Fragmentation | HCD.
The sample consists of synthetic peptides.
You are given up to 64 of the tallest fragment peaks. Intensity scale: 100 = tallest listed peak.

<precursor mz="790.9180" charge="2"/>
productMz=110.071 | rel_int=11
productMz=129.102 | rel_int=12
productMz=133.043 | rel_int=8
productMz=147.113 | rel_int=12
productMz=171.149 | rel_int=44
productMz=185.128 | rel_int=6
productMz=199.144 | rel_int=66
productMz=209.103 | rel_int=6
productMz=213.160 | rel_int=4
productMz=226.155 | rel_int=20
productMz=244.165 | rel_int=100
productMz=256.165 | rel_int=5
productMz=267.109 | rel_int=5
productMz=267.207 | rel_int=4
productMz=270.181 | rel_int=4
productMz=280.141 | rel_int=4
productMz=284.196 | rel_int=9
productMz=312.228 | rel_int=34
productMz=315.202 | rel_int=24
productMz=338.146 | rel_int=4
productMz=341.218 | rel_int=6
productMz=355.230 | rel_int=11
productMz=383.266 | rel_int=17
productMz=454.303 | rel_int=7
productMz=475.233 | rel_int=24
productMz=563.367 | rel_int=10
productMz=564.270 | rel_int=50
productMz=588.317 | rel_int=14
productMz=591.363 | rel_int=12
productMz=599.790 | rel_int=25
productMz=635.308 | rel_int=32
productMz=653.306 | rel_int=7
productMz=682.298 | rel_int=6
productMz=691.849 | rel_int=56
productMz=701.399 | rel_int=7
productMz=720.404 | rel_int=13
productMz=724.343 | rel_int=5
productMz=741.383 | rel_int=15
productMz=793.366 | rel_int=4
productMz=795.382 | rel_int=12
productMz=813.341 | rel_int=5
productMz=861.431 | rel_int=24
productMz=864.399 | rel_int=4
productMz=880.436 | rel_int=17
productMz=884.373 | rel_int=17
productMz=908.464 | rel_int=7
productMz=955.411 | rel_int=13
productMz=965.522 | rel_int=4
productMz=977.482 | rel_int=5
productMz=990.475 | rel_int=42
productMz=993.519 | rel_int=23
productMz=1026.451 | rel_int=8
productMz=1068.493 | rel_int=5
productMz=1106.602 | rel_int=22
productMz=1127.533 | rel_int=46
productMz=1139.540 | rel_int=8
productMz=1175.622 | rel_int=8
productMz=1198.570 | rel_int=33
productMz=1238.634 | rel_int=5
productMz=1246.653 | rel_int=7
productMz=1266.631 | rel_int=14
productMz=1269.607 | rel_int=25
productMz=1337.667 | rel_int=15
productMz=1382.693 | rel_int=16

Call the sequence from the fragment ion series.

The precursor appears at m/z 790.9180 with charge 2+; its neutral mass is 1579.821 Da.

y ladder from the C-terminus, baseline water + proton = 19.018:
y1 147.113: +128.095 = K
y2 244.165: +97.052 = P
y3 315.202: +71.037 = A
y4 475.233: +160.031 = C(+57.02)
y5 588.317: +113.084 = L/I
y6 701.399: +113.082 = L/I
y7 861.431: +160.032 = C(+57.02)
y8 990.475: +129.044 = E
y9 1127.533: +137.058 = H
y10 1198.570: +71.037 = A
y11 1269.607: +71.037 = A
y12 1382.693: +113.086 = L/I
The whole peptide (MH+) lies 198.14 above the last y ion, matching tentatively V + V

In the b series, reading runs from the N-terminus and begins at a proton (1.007):
b2 199.144: +198.137 = tentatively V + V
b3 312.228: +113.084 = L/I
b4 383.266: +71.038 = A
b5 454.303: +71.037 = A
b6 591.363: +137.060 = H
b7 720.404: +129.041 = E
b8 880.436: +160.032 = C(+57.02)
b9 993.519: +113.083 = L/I
b10 1106.602: +113.083 = L/I
b11 1266.631: +160.029 = C(+57.02)
b12 1337.667: +71.036 = A
Last b ion to MH+ minus water: 225.15 = tentatively K + P, order unknown

The steps fix [gap 198.137]LAAHEC(cam)LLC(cam)APK, where a mass stands for residues that they leave open. Each L may be isoleucine.

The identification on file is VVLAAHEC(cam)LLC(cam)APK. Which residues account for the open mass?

Gap 198.137 -> VV (198.137)
Peptide mass: 1579.821 Da (calculated).

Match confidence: near certain
Ions assigned: 244.165 -> y2; 199.144 -> b2; 691.849 -> y12++; 564.270 -> y9++; 1127.533 -> y9; 171.149 -> a2; 990.475 -> y8; 312.228 -> b3; 1198.570 -> y10; 635.308 -> y11++; 599.790 -> y10++; 1269.607 -> y11; 861.431 -> y7; 315.202 -> y3; 475.233 -> y4; 993.519 -> b9; 1106.602 -> b10; 226.155 -> y2-H2O; 383.266 -> b4; 880.436 -> b8; 1382.693 -> y12; 1337.667 -> b12; 741.383 -> y13++; 588.317 -> y5; 1266.631 -> b11; 720.404 -> b7; 147.113 -> y1; 129.102 -> y1-H2O; 591.363 -> b6; 110.071 -> immonium H; 563.367 -> a6; 284.196 -> internal VLA; 133.043 -> immonium C(cam); 454.303 -> b5; 701.399 -> y6; 185.128 -> internal LA; 209.103 -> internal AH; 256.165 -> internal LAA; 1238.634 -> a11; 267.109 -> internal HE; 338.146 -> internal AHE; 965.522 -> a9; 280.141 -> internal AAH; 213.160 -> internal VL